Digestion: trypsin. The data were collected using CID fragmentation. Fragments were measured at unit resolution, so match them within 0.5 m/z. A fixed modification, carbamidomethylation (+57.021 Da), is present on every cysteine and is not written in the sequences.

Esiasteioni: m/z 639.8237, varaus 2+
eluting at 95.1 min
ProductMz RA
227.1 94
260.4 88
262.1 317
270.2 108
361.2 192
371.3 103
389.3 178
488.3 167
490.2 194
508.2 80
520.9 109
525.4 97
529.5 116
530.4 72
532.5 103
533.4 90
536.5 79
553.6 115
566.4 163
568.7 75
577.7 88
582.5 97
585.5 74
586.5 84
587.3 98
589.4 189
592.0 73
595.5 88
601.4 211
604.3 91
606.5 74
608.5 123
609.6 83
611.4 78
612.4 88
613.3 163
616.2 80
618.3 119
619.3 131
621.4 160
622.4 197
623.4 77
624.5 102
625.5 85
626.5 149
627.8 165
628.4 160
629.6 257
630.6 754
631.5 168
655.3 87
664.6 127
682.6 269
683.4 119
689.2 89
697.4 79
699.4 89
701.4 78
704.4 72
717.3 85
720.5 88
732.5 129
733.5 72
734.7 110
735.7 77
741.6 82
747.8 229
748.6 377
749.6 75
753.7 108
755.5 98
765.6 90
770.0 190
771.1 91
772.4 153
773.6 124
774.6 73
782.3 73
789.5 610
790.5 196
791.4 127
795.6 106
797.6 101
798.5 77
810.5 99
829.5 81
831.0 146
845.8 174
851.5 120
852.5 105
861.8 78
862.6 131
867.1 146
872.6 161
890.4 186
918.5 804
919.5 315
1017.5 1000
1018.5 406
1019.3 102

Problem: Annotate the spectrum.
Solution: 260.4 is y2, 262.1 is b2, 361.2 is b3, 389.3 is y3, 488.3 is y4, 490.2 is b4, 601.4 is y5, 630.6 is prec-H2O++, 732.5 is y6, 733.5 is y6 M+1, 789.5 is y7, 790.5 is y7 M+1, 890.4 is b8, 918.5 is y8, 919.5 is y8 M+1, 1017.5 is y9, 1018.5 is y9 M+1

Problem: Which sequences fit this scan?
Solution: TCVEGMLVELK (prob. 99%)

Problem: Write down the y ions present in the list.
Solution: y2, y3, y4, y5, y6, y7, y8 and y9.

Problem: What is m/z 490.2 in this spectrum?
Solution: Ion: b4. m/z: 490.2. Corresponds to the first 4 residues (TCVE), charge 1+.

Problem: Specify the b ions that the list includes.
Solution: b2, b3, b4 and b8.

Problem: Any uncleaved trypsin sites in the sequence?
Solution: It has none.